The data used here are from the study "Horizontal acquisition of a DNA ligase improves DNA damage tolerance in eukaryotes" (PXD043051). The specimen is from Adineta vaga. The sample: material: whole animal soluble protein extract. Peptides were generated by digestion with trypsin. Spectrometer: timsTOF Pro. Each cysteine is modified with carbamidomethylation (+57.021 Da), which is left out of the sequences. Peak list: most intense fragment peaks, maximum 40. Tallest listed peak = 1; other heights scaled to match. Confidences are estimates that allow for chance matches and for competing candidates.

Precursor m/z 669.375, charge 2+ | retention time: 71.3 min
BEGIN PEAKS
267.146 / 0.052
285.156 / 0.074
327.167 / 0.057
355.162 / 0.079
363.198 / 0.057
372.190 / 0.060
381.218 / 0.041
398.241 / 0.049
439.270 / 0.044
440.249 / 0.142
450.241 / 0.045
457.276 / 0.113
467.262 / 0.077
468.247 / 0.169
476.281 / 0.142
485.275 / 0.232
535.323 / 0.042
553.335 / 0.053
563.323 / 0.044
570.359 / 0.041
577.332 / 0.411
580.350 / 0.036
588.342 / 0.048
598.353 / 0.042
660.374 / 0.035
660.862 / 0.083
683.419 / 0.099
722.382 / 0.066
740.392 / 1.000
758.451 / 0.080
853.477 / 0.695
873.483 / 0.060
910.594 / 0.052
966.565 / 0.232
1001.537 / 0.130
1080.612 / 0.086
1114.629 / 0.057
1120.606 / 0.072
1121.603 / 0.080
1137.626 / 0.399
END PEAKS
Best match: SIGNLLYTLSTR
Match confidence: 0.99
Modifications: none
Chemical formula: C59H100N16O19
Theoretical neutral mass: 1336.7351 Da
Share of listed intensity explained: 81%
Backbone bonds with an ion: 8 of 11
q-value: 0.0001
Neutral mass: 1336.735 Da
Order not shown by the fragments: S1-I2, S10-R12
Ion assignments: 285.156 int(IGN) | 355.162 b4-NH3 | 363.198 y3 | 372.190 b4 | 398.241 int(IGNL) | 457.276 a5 | 467.262 b5-H2O | 468.247 b5-NH3 | 476.281 y4 | 485.275 b5 | 570.359 a6 | 577.332 y5 | 580.350 b6-H2O | 598.353 b6 | 660.374 parent-H2O^2+ | 660.862 parent-NH3^2+ | 722.382 y6-H2O | 740.392 y6 | 853.477 y7 | 966.565 y8 | 1080.612 y9 | 1120.606 y10-NH3 | 1121.603 y10-NH3 13C | 1137.626 y10